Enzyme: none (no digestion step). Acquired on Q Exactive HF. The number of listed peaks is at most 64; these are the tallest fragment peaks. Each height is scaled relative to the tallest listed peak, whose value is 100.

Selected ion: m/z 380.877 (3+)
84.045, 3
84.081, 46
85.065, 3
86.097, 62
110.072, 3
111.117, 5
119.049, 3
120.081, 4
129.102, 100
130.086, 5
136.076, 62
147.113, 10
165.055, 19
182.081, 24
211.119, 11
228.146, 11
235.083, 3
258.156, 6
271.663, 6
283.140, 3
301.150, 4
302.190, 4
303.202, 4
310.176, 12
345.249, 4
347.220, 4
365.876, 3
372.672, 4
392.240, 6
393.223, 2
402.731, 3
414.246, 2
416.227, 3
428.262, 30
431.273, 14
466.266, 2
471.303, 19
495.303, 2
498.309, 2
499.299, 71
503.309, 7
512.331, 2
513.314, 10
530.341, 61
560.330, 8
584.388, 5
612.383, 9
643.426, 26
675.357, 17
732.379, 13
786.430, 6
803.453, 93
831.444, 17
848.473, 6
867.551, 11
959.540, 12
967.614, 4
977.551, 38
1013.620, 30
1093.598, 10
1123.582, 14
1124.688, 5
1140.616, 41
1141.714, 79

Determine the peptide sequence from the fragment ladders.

Neutral mass 1139.609 Da (precursor m/z 380.877, 3+).

The y ions, taken from the C-terminus, build up from water plus a proton (19.018):
y1 182.081: +163.063 = Y
y2 310.176: +128.095 = K
y? 466.266: +156.090 = a gap (could be R, or G + V, in either order)
Subtract the last y ion from the whole peptide (MH+): 674.35 = a gap, not read here

The b series goes from the N-terminus, and its starting value is a proton (1.007):
b2 228.146: +227.139 = a gap (could be A + R, or L/I + N, or Q + V, in either order)
b4 503.309: +275.163 = a gap (could be F + K, in either order)
b5 560.330: +57.021 = G
b6 675.357: +115.027 = D
b7 732.379: +57.022 = G
b8 831.444: +99.065 = V
b9 959.540: +128.096 = K
From the last b ion to the whole peptide (MH+ - H2O): 163.07 = Y

What the steps support is <227.139><275.163>GDGVKY; they leave the rest open.

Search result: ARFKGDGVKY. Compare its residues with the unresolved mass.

227.139: AR, 227.138 by calculation
275.163: FK, 275.163 by calculation
Total: 1139.609 Da calculated, 1139.609 Da from the precursor.

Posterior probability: 99%
Assigned peaks: imm(K-NH3) 84.081; imm(F) 120.081; imm(Y) 136.076; y1 182.081; b2-NH3 211.119; b2 228.146; b5-H2O++ 271.663; y2 310.176; a3 347.220; b8++ 416.227; y4 466.266; b4 503.309; b5 560.330; b6 675.357; b7 732.379; a8 803.453; b8 831.444; b9 959.540; prec 1140.616
Looks chimeric with: RTLGAIVRQK [z=3] - y1 147.113; b2 258.156; b4 428.262; y3 431.273; b5 499.299; y4 530.341; b6 612.383; y5 643.426; b8 867.551